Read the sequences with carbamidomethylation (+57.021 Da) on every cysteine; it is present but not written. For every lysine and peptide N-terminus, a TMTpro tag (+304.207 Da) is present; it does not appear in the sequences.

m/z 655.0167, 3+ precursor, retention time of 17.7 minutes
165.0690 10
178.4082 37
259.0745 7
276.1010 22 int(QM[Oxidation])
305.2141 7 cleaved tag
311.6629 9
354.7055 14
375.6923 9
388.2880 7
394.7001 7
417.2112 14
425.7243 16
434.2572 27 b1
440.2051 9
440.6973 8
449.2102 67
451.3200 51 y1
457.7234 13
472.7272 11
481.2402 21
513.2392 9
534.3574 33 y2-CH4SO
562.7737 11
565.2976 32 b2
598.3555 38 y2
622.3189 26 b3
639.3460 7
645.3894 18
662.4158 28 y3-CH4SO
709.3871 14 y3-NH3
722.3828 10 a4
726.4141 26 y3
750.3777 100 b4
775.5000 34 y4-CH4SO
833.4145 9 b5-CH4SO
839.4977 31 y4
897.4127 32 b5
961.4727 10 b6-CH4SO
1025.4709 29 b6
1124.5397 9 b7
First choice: EMGQM[Oxidation]QVLQM[Oxidation]K (secure, 99%)
Molecular formula: C70[13C]14H145N17[15N]4O25S3; Calculated mass: 1962.0234 Da; Mass error: +2.5 ppm; Matched intensity: 65%; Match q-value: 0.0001; Protein match: DNA repair protein RAD50 (RAD50, Q92878); Protein positions: 1044-1054; Protein's organism: Homo sapiens; Residues the ladder does not order: none

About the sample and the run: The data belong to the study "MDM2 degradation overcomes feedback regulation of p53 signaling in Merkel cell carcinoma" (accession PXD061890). The sample was prepared from Homo sapiens. Digestion was done with trypsin. Recorded with HCD fragmentation (instrument: Orbitrap Fusion Lumos).